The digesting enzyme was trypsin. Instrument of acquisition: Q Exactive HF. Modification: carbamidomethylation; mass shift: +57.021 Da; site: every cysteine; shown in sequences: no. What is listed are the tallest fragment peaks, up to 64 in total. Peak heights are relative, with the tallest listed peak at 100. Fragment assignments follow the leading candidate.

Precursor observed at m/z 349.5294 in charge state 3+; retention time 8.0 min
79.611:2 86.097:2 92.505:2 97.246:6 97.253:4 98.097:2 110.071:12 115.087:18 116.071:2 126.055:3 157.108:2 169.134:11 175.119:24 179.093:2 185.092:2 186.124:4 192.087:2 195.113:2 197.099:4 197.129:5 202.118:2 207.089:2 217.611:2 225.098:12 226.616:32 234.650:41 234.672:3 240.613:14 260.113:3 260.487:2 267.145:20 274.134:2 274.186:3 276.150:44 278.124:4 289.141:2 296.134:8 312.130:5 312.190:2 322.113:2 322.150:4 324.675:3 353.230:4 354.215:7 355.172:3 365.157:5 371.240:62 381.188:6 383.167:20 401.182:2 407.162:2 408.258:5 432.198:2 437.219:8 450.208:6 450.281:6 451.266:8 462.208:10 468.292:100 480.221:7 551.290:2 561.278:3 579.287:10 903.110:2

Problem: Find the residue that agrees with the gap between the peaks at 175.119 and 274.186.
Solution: The interval measures 99.067 and matches valine (V), residue mass 99.068.

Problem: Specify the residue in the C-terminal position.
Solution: Residue: arginine (R).

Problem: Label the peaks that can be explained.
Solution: 110.07 = imm H, 157.11 = y1-H2O+, 169.13 = internal-PV-CO, 175.12 = y1+, 185.09 = internal-SP, 186.12 = y3++, 192.09 = b4++, 195.11 = internal-PP, 197.13 = internal-PV, 207.09 = internal-SH-H2O, 225.10 = internal-SH, 234.65 = y4++, 240.61 = b5++, 274.19 = y2+, 278.12 = b3-H2O+, 296.13 = b3+, 312.13 = internal-SHS, 322.15 = internal-HSP, 353.23 = y3-H2O+, 354.22 = y3-NH3+, 355.17 = a4+, 365.16 = b4-H2O+, 371.24 = y3+, 383.17 = b4+, 450.28 = y4-H2O+, 451.27 = y4-NH3+, 462.21 = b5-H2O+, 468.29 = y4+, 480.22 = b5+, 551.29 = a6+, 561.28 = b6-H2O+, 579.29 = b6+

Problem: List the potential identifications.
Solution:
#1 ASHSPVPPVR (prob. 0.99)

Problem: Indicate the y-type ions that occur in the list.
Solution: y1, y2, y3 and y4.

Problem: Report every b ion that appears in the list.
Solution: b3, b4, b5 and b6.

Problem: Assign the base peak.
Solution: m/z 468.292 is labelled y4+, which refers to the last 4 residues (PPVR), charge 1+.